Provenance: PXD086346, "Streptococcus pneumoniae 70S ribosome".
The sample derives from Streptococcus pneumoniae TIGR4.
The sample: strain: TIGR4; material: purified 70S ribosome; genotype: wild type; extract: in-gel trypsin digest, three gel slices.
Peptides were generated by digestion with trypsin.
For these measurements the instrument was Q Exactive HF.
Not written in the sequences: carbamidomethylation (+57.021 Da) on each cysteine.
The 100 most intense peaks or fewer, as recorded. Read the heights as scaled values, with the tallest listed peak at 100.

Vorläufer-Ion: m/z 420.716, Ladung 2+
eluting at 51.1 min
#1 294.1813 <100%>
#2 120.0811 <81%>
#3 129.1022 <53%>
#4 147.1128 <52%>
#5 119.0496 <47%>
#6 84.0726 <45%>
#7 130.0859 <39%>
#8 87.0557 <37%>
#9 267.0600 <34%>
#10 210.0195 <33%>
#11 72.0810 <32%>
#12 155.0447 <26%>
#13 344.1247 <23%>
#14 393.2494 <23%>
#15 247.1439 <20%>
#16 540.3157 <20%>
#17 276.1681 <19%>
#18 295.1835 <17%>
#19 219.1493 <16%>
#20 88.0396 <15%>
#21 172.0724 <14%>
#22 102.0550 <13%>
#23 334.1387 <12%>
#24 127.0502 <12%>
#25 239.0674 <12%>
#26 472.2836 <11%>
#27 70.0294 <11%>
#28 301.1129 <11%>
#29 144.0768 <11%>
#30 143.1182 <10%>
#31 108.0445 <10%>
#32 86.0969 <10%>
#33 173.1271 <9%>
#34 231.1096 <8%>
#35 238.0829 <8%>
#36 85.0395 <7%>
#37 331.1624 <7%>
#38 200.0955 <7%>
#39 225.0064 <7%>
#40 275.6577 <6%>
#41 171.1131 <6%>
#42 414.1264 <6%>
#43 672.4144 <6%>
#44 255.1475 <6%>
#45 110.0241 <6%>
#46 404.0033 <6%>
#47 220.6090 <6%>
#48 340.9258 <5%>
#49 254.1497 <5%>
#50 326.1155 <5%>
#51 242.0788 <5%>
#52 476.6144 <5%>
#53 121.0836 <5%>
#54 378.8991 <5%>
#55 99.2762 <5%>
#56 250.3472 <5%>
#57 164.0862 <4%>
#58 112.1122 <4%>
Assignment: NGEFVFK
Match probability: 0.98
Molecular formula: C40H57N9O11
Calculated mass: 839.4178 Da
Bonds covered: 5 of 6
From protein: Penicillin-binding protein 1A (ponA, Q04707)
Residues: 643-649
Protein's organism: Streptococcus pneumoniae
Precursor neutral mass: 839.417 Da
Assigned peaks: y2 294.1813 | imm F 120.0811 | y1-18 129.1022 | y1 147.1128 | y1-17 130.0859 | a1 87.0557 | imm V 72.0810 | b2-17 155.0447 | y3 393.2494 | internal FV 247.1439 | y4 540.3157 | y2-18 276.1681 | y2 M+1 295.1835 | internal FV-28 219.1493 | b2 172.0724 | imm E 102.0550 | internal GEF 334.1387 | b3 301.1129 | a2 144.0768 | imm F M+1 121.0836